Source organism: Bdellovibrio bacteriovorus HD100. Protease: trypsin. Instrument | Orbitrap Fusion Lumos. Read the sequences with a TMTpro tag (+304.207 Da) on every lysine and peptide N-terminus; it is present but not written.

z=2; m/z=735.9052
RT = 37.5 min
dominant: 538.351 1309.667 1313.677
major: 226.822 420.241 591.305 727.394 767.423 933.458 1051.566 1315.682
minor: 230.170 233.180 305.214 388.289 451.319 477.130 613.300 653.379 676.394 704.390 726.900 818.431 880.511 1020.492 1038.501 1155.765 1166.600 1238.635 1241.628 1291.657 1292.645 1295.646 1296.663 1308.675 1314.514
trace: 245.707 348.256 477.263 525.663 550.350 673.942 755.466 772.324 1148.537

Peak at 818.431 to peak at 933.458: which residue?
The gap equals 115.027 and corresponds to aspartate (D), which has a residue mass of 115.027.

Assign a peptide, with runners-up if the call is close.
1) DGNINDSK (prob. 99%)

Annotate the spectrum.
cleaved tag 305.214
b1 420.241
y1 451.319
b2 477.263
y2 538.351
b3 591.305
y3 653.379
a4 676.394
b4 704.390
parent-H2O(2+) 726.900
parent-NH3(2+) 727.394
y4 767.423
b5 818.431
y5 880.511
b6 933.458
b7 1020.492
y7 1051.566

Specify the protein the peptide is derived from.
Signal peptidase I (lepB, Q6MPK1), residues 149 to 156.

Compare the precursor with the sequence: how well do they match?
We calculate m/z 735.9058, so the error is -0.9 ppm.

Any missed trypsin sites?
No site was missed.